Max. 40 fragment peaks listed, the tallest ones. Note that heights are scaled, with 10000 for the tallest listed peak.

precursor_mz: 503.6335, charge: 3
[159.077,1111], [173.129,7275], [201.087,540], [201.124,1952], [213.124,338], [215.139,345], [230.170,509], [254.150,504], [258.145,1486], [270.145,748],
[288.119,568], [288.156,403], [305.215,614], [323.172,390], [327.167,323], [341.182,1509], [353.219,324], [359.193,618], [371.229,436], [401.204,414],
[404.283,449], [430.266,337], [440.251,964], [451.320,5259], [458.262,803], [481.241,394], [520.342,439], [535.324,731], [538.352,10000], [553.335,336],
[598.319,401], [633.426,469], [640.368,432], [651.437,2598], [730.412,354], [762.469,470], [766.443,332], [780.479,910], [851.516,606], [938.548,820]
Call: SLSAVLSAELSK[TMTpro], high, 99%
Elemental formula: C60[13C]7H118N14[15N]2O22
Matched intensity: 89%
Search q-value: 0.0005
Protein match: Reticulon-4 (Rtn4, Q9JK11)
Location: 962-973
Species: Rattus norvegicus
Order not fixed by the main ion series: S1-L2
Fragment matches: 159.08 internal SA | 173.13 a2 | 201.09 internal AE | 201.12 b2 | 258.15 internal SAV | 270.15 b3-H2O | 288.12 internal SAE | 288.16 b3 | 305.22 whole tag | 341.18 b4-H2O | 359.19 b4 | 371.23 internal LSAV | 401.20 internal LSAE | 430.27 a5 | 440.25 b5-H2O | 451.32 y1 | 458.26 b5 | 520.34 y2-H2O | 538.35 y2 | 553.34 b6-H2O | 633.43 y3-H2O | 640.37 b7-H2O | 651.44 y3 | 762.47 y4-H2O | 780.48 y4 | 851.52 y5 | 938.55 y6

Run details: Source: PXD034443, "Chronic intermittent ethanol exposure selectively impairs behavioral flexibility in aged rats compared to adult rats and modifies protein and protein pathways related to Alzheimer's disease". The sample originates from Rattus norvegicus. Conditions of this sample: material: hippocampus; time: young adult (8 weeks old at start); tmt mix: ethanol gavage and water gavage rats; fraction: 2. The proteins underwent trypsin digestion. MS instrument: Q Exactive HF.